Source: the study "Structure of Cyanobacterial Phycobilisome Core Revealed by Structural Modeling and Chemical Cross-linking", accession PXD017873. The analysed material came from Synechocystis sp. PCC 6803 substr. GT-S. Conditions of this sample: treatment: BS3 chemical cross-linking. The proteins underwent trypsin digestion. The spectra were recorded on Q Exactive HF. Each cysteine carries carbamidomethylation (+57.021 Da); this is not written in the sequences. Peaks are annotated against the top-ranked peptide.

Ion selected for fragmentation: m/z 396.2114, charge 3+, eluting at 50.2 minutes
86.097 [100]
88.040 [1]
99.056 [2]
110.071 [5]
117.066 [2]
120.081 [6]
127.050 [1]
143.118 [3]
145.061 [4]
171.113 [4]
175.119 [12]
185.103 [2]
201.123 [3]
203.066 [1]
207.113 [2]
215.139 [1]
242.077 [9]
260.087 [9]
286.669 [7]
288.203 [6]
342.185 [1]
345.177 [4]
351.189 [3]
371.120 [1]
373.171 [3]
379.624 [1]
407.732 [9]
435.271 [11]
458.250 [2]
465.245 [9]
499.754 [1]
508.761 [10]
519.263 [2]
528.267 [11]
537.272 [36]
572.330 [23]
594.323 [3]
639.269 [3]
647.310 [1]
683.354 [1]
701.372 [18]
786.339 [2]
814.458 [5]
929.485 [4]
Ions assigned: y1 at 175.119, y2 at 288.203, y3 at 435.271, y4 at 572.330, y4²⁺ at 286.669, y5 at 701.372, y5²⁺ at 351.189, y6 at 814.458, y6²⁺ at 407.732, y7 at 929.485, y7²⁺ at 465.245, y8²⁺ at 508.761, y9²⁺ at 537.272, b2 at 171.113, b4 at 373.171, y5-H2O²⁺ at 342.185, y8-H2O²⁺ at 499.754, y9-H2O²⁺ at 528.267, a2 at 143.118, a4 at 345.177, GS-CO internal at 117.066, GS-H2O internal at 127.050, GS internal at 145.061, SD internal at 203.066, GSD-H2O internal at 242.077, GSD internal at 260.087, imm. L/I at 86.097, imm. D at 88.040, imm. H at 110.071, imm. F at 120.081
First choice: IGSDLEHFIR, probability 0.99
Mods: none
Formula: C53H83N15O16
Calculated mass: 1185.6142 Da
Precursor error: -1.6 ppm
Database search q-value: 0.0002
Source protein: NAD(P)H-quinone oxidoreductase subunit M (ndhM, P74338)
Species: Synechocystis sp.